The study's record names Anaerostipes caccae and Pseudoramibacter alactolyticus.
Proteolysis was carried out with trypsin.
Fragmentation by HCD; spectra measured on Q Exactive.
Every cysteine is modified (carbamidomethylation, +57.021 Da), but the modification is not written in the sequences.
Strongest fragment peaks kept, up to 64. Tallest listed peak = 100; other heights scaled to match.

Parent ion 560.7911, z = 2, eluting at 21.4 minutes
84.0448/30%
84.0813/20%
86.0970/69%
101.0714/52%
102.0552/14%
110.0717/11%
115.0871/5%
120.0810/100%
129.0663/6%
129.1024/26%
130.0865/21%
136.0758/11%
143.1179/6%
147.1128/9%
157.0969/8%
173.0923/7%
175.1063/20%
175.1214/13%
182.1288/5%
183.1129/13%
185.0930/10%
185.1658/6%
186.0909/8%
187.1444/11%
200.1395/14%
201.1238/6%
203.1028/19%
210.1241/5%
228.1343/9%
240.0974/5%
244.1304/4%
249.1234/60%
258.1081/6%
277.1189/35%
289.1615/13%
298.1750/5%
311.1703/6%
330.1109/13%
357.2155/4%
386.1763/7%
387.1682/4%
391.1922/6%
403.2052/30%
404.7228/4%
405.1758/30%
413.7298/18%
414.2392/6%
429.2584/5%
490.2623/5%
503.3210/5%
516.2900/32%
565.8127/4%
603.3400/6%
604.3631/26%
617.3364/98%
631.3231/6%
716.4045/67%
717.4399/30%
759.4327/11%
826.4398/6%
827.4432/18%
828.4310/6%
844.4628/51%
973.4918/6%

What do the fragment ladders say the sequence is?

Neutral precursor mass: 1119.568 Da, from m/z 560.7911 at charge 2+.

We read the y series from the C-terminus, starting from water plus a proton (19.018):
y1 175.1214: +156.1036 = R
y? 289.1615: +114.0401 = a mass that would fit N, or G + G
y? 403.2052: +114.0437 = N
y? 516.2900: +113.0848 = L/I
y? 617.3364: +101.0464 = T
y? 716.4045: +99.0681 = V
y? 844.4628: +128.0583 = Q
The whole peptide (MH+) lies 276.11 above the last y ion, matching perhaps E + F (order unknown)

Start at 1.007 (a proton) and follow the b series from the N-terminus:
b2 277.1189: +276.1116 = perhaps E + F (order unknown)
b3 405.1758: +128.0569 = Q

Partial sequence: (276.1116 Da)QVTLN(114.0401 Da)R. I and L are not distinguished.

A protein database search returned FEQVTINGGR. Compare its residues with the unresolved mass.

276.1116 = FE (calculated 276.111)
114.0401 = GG (calculated 114.043)
The whole peptide comes to 1119.567 Da, against 1119.568 measured.

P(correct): 99%
Annotation:
- 84.0448: immonium E-H2O
- 86.0970: immonium L/I
- 101.0714: immonium Q
- 102.0552: immonium E
- 120.0810: immonium F
- 175.1214: y1
- 183.1129: int(VT-H2O)
- 200.1395: int(QV-CO)
- 201.1238: int(VT)
- 228.1343: int(QV)
- 240.0974: int(EQ-H2O)
- 249.1234: a2
- 258.1081: int(EQ)
- 277.1189: b2
- 289.1615: y3
- 386.1763: y4-NH3
- 387.1682: b3-H2O
- 403.2052: y4
- 405.1758: b3
- 413.7298: y8-H2O²⁺
- 516.2900: y5
- 617.3364: y6
- 716.4045: y7
- 827.4432: y8-NH3
- 844.4628: y8